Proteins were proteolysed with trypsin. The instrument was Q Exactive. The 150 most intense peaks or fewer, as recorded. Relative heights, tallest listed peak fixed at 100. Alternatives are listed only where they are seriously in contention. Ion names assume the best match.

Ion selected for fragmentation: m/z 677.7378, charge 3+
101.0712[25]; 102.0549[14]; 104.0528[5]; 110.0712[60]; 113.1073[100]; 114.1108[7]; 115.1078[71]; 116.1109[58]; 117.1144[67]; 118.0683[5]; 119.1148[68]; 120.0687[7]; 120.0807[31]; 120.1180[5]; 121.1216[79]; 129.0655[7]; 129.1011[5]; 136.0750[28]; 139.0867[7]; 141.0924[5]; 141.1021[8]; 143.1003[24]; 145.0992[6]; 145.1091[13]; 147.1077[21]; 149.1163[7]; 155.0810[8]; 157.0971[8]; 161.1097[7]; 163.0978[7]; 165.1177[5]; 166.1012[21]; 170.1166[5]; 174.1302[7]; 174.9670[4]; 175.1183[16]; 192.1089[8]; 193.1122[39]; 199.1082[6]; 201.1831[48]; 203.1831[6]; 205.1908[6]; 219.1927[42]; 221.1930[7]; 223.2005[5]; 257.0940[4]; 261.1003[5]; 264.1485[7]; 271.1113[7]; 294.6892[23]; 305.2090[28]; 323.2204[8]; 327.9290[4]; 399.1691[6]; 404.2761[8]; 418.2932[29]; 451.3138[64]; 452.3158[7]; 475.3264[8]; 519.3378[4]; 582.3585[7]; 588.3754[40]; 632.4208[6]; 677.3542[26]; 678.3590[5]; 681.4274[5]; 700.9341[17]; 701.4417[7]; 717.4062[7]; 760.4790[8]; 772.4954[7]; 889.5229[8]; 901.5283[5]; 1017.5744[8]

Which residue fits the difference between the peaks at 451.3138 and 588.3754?
Gap 137.0616: histidine (H), residue mass 137.0589.

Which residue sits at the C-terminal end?
That is lysine (K).

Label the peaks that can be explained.
451.3138 y1 +K[iTRAQ8plex]
588.3754 y2 +H
294.6892 y2++
772.4954 y4 +AI
901.5283 y5 +E
418.2932 b1 +[iTRAQ8plex]-I
519.3378 b2 +T
632.4208 b3 +L
760.4790 b4 +Q
889.5229 b5 +E
1017.5744 b6 +Q
101.0712 imm Q
102.0549 imm E
110.0712 imm H
305.2090 whole tag
113.1073 tag reporter
114.1108 tag reporter
115.1078 tag reporter
116.1109 tag reporter
117.1144 tag reporter
119.1148 tag reporter
120.1180 tag reporter
121.1216 tag reporter
452.3158 y1 M+1

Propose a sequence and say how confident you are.
- [iTRAQ8plex]-ITLQEQIEAIHK[iTRAQ8plex]	99%

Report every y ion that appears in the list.
y1, y2, y4 and y5.

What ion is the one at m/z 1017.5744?
The identity of the m/z 1017.5744 peak is b6: the first 6 residues (ITLQEQ), charge 1+.